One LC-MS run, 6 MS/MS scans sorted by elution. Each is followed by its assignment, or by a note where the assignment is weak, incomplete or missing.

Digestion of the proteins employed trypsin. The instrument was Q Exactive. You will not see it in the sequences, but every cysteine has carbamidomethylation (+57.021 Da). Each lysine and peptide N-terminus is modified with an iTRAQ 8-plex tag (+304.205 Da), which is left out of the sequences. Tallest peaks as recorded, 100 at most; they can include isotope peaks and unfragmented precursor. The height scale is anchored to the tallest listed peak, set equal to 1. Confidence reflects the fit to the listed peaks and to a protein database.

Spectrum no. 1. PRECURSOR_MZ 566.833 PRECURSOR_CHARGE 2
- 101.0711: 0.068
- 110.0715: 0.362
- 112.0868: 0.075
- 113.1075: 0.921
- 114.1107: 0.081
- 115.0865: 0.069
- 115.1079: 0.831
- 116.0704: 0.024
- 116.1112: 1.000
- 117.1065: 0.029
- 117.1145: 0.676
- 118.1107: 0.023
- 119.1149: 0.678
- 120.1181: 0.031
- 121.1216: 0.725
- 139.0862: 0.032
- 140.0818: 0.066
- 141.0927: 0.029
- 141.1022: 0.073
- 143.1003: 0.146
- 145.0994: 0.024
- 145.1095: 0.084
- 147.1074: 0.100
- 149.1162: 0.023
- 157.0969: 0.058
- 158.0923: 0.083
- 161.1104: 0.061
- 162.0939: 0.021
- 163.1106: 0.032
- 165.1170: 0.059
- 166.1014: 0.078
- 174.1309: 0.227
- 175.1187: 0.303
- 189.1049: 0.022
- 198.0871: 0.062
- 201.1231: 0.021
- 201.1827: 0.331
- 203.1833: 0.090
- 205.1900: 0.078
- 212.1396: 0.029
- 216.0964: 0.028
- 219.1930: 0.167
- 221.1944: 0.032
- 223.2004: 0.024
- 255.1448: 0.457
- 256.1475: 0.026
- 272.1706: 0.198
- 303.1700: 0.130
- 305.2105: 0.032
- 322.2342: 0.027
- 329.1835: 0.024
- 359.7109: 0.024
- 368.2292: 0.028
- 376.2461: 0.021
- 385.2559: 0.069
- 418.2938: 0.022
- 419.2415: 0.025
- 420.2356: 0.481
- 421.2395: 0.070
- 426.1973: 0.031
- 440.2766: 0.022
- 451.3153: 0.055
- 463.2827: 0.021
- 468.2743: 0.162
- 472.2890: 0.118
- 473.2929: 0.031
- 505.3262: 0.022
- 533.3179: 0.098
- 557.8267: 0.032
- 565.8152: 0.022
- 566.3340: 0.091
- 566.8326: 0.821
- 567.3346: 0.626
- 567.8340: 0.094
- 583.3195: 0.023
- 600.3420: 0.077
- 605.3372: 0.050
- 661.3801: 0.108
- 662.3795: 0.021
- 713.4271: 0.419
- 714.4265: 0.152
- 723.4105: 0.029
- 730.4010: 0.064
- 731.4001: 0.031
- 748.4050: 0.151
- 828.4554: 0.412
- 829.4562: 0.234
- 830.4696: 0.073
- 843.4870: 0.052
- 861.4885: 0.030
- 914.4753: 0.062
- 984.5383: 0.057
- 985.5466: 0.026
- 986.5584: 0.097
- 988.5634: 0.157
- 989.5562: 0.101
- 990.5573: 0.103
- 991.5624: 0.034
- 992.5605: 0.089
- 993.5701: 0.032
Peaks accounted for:
imm. Q 101.0711
imm. R-17 112.0868
reporter 113.1075
reporter 114.1107
reporter 115.1079
reporter 116.1112
reporter 117.1065
reporter 117.1145
reporter 118.1107
reporter 119.1149
reporter 120.1181
reporter 121.1216
y1-17 158.0923
y1 175.1187
y2-17 255.1448
y2-17+i 256.1475
y2 272.1706
tag ion 305.2105
y3-17 368.2292
y3 385.2559
b1 420.2356
b1+i 421.2395
y4 472.2890
y4+i 473.2929
a2 505.3262
b2 533.3179
precursor-18(2+) 557.8267
precursor(2+) 566.8326
precursor(2+)+i 567.3346
precursor(2+)+2i 567.8340
y5-17 583.3195
y5 600.3420
b3 661.3801
b3+i 662.3795
y6 713.4271
y6+i 714.4265
b4-18 730.4010
b4-18+i 731.4001
b4 748.4050
b5-18 843.4870
b5 861.4885
Rank 1: DIQSLPR [very likely, 90%]
Chemical formula: C42[13C]7H85N14[15N]O15

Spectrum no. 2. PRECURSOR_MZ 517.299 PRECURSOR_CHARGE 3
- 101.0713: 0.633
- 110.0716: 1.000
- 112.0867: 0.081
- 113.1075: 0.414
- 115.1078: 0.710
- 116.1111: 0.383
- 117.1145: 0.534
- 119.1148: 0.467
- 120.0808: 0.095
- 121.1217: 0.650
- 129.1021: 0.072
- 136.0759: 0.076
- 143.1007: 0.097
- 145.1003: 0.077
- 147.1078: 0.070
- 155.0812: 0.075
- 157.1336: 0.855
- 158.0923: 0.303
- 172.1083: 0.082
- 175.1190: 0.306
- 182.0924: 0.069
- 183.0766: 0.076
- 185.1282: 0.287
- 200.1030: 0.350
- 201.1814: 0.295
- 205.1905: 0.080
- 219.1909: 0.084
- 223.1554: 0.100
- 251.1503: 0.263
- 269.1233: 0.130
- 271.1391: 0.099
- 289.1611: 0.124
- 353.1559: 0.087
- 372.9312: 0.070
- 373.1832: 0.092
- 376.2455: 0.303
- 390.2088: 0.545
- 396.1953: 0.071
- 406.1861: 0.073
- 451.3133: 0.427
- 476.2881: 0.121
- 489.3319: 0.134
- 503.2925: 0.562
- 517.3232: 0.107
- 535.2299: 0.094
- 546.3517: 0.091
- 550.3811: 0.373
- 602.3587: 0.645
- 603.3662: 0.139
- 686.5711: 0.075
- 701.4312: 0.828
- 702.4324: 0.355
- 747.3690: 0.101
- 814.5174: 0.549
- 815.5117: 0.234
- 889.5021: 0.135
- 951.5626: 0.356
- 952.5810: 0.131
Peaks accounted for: no assignments
Rank 1: not identified

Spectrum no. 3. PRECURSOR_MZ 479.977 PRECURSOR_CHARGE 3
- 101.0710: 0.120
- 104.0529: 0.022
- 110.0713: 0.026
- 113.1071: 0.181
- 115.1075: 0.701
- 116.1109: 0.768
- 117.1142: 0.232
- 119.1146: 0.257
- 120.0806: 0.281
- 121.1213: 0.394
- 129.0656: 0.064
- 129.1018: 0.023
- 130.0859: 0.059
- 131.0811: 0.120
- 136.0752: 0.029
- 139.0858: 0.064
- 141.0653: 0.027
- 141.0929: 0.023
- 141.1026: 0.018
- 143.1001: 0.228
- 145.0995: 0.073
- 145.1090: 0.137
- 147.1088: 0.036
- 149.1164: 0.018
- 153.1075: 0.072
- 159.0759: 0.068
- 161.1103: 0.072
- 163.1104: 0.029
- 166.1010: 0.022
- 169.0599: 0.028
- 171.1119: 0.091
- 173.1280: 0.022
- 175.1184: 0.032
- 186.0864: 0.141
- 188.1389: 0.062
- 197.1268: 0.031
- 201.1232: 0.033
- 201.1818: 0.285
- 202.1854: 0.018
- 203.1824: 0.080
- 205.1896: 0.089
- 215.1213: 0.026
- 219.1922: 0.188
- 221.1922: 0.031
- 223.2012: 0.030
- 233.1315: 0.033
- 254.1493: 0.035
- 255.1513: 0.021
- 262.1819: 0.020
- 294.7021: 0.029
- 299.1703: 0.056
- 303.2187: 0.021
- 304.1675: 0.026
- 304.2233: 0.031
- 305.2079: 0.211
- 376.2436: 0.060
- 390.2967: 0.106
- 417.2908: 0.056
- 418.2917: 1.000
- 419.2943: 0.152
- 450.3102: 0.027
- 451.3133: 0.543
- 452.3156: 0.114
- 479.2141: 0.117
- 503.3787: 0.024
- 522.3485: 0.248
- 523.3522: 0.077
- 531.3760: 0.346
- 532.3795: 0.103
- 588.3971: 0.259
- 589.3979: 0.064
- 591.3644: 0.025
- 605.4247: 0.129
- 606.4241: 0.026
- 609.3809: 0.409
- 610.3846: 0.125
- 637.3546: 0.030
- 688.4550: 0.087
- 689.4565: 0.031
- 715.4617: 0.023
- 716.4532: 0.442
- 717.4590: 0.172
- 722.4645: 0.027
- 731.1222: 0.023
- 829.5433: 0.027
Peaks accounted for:
imm. Q 101.0710
reporter 113.1071
reporter 115.1075
reporter 116.1109
reporter 117.1142
reporter 119.1146
reporter 121.1213
int(SA-28) 131.0811
int(SA-18) 141.0653
int(SA) 159.0759
int(LG) 171.1119
int(LS-28) 173.1280
int(GQ) 186.0864
int(LS) 201.1232
int(LGQ) 299.1703
tag ion 305.2079
a1 390.2967
b1 418.2917
b1+i 419.2943
y1 451.3133
y1+i 452.3156
a2 503.3787
y2 522.3485
y2+i 523.3522
b2 531.3760
b2+i 532.3795
b3 588.3971
b3+i 589.3979
y3-18 591.3644
y3 609.3809
y3+i 610.3846
a4 688.4550
a4+i 689.4565
b4 716.4532
b4+i 717.4590
y4 722.4645
b5 829.5433
Rank 1: LLGQLSAK [very likely, 95%]
Chemical formula: C51[13C]14H116N16[15N]2O17

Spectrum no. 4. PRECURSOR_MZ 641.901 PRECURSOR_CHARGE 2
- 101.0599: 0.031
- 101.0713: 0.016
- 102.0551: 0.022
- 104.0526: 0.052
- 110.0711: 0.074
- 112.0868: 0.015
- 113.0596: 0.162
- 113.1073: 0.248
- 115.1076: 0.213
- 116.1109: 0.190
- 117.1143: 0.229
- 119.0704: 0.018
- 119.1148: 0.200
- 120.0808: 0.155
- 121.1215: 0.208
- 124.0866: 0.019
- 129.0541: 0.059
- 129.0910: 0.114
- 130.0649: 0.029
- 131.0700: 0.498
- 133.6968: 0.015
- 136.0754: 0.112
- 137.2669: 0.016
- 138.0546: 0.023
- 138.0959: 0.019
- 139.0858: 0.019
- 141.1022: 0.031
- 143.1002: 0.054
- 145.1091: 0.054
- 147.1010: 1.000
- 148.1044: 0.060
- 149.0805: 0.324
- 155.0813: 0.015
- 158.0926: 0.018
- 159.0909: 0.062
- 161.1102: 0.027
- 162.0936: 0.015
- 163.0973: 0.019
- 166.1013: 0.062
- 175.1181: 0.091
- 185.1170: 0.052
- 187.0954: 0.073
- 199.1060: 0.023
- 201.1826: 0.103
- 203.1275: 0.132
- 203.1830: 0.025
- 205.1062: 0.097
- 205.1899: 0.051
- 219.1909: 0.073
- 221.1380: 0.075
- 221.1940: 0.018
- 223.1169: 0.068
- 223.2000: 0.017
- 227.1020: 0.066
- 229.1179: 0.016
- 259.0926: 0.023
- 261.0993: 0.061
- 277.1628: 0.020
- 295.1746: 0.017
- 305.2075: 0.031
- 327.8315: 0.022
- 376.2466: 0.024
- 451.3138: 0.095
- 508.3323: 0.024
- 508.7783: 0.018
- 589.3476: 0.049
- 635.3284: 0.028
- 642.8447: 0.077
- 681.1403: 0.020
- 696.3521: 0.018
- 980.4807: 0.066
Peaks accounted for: no assignments
Rank 1: no reliable match

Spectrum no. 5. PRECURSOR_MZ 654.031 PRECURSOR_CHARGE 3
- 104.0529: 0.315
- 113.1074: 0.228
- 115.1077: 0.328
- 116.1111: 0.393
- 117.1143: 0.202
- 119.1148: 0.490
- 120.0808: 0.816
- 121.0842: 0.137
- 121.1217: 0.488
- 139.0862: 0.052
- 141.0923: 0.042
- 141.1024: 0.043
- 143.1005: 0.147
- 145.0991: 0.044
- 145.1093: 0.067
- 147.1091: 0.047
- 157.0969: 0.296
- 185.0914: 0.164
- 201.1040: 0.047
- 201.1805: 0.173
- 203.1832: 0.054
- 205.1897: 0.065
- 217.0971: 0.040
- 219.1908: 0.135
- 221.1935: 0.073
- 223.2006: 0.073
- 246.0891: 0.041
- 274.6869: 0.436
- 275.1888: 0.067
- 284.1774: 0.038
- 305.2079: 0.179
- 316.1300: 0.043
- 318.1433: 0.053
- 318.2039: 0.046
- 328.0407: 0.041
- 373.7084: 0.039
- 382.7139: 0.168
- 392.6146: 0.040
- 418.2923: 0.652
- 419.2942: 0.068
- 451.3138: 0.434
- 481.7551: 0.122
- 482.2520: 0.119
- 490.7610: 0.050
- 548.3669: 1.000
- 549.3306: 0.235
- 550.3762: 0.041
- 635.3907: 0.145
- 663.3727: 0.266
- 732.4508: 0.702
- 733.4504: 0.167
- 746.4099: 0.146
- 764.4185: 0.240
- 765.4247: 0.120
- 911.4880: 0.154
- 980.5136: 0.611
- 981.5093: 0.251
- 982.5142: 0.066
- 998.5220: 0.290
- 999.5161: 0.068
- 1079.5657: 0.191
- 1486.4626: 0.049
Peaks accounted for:
imm. M 104.0529
reporter 113.1074
reporter 115.1077
reporter 116.1111
reporter 117.1143
reporter 119.1148
reporter 121.1217
int(PS-28) 157.0969
int(PS) 185.0914
int(MN) 246.0891
y2(2+) 274.6869
y2(2+)+i 275.1888
tag ion 305.2079
int(MPS) 316.1300
int(SVM) 318.1433
y3(2+) 318.2039
b1 418.2923
b1+i 419.2942
y1 451.3138
y2 548.3669
b2 549.3306
y3 635.3907
b3 663.3727
y4 732.4508
y4+i 733.4504
b4-18 746.4099
b4 764.4185
b4+i 765.4247
b5 911.4880
b6-18 980.5136
b6-18+i 981.5093
b6-18+2i 982.5142
b6 998.5220
b7-18 1079.5657
Rank 1: IMNTFSVMPSPK [near certain, 99%]
Chemical formula: C74[13C]14H146N20[15N]2O23S2

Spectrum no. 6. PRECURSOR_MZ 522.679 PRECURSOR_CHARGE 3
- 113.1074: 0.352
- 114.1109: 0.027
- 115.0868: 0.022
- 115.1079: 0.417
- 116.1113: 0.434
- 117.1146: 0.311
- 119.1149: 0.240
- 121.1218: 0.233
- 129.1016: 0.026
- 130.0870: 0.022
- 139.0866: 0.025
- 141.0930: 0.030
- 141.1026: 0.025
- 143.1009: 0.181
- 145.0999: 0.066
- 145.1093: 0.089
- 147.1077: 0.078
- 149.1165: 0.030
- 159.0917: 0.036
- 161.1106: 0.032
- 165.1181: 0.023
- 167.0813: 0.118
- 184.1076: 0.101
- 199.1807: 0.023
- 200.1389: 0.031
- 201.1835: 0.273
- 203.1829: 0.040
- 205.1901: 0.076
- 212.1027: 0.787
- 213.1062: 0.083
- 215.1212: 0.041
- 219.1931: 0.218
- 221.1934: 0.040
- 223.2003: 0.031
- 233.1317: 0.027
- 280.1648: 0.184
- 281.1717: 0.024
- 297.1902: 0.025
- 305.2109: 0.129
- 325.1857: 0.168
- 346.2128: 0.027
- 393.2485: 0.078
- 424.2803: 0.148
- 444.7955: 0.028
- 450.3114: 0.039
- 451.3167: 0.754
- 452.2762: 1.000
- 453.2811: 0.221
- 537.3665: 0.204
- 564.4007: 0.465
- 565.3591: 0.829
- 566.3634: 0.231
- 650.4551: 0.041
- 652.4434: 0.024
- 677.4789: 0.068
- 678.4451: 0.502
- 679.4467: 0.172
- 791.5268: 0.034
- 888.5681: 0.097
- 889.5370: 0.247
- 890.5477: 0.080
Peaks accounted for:
reporter 113.1074
reporter 114.1109
reporter 115.1079
reporter 116.1113
reporter 117.1146
reporter 119.1149
reporter 121.1218
tag ion 305.2109
a1 424.2803
y5(2+) 444.7955
y1 451.3167
b1 452.2762
b1+i 453.2811
a2 537.3665
b2 565.3591
b2+i 566.3634
a3 650.4551
b3 678.4451
b3+i 679.4467
y4 791.5268
y5 888.5681
Rank 1: FIIPQIVK [toss-up, 55%] or none of these [toss-up, 45%]